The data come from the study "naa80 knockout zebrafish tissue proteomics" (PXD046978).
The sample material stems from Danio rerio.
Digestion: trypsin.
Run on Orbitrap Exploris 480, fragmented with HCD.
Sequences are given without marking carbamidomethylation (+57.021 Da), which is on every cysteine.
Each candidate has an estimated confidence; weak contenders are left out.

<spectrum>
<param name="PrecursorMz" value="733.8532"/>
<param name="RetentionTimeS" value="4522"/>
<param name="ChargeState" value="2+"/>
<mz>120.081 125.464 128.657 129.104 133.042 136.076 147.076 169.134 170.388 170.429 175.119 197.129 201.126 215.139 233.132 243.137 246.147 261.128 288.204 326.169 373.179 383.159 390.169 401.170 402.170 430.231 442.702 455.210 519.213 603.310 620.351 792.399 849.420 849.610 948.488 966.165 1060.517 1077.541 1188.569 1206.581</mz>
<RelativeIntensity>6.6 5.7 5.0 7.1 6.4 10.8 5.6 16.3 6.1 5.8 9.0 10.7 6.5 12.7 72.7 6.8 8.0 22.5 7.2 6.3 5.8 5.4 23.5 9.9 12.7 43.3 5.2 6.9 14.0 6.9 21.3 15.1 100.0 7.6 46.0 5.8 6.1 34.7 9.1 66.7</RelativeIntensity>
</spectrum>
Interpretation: M[Oxidation]IEEVGGDNAFLR 99%
Modifications: oxidation on M1 | Molecular formula: C62H99N17O22S | Theoretical neutral mass: 1465.6871 Da | Cleavages seen: 8 of 12 | Organism: Danio rerio | Termini: one end was not made by the enzyme
Fragment annotation:
immonium F: 120.081
y1+: 175.119
b2-CH4SO+: 197.129
a2+: 233.132
b2+: 261.128
y2+: 288.204
b3-CH4SO+: 326.169
b3+: 390.169
b4-CH4SO+: 455.210
b4+: 519.213
y5+: 620.351
y7+: 792.399
y8+: 849.420
y9+: 948.488
y10+: 1077.541
y11-H2O+: 1188.569
y11+: 1206.581